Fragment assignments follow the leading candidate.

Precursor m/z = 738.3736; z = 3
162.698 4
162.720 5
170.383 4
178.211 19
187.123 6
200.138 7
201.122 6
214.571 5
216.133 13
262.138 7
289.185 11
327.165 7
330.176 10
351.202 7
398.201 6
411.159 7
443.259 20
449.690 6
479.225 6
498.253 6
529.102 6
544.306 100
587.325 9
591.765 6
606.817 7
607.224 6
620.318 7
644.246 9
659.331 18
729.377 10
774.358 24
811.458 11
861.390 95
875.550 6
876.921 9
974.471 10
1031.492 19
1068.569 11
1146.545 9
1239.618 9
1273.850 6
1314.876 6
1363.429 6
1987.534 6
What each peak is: {"289.185": "y3 +AAK", "544.306": "y6 +PGT", "659.331": "y7 +D", "774.358": "y8 +D", "861.390": "y9 +S", "974.471": "y10 +L", "1031.492": "y11 +G", "216.133": "b2 +SK", "330.176": "b3 +N", "443.259": "b4 +L", "811.458": "b8", "1068.569": "b11 +EGA", "1239.618": "b13 +NG", "620.318": "b13(2+)", "200.138": "y2-H2O", "201.122": "y2-NH3", "479.225": "y10-NH3(2+)", "876.921": "y19-H2O(2+)", "327.165": "int PGTA", "398.201": "int PGTAA", "498.253": "int PATVE"}
Match: SKNLPATVEGANGLSDDPGTAAK (firm, 99%)
Elemental formula: C92H153N27O36; Mass error: +0.8 ppm; Measured neutral mass: 2212.099 Da; Order taken from the database: S1-K2, P5-V8, E9-A11, P18-T20, A21-K23

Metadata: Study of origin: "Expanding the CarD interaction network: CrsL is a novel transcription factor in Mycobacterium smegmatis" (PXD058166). Biological source: Mycolicibacterium smegmatis. Experimental condition: material: cells; genotype: CarD-FLAG; treatment: anhydrotetracycline induction; dose: 1 ng/mL anhydrotetracycline; time: stationary phase (24 h); medium: Middlebrook 7H9 with 0.2% glycerol and 0.05% Tween 80; extract: anti-FLAG immunoprecipitation eluate. The proteins underwent trypsin digestion. The measurements used Orbitrap Fusion Lumos as the mass spectrometer and HCD for fragmentation.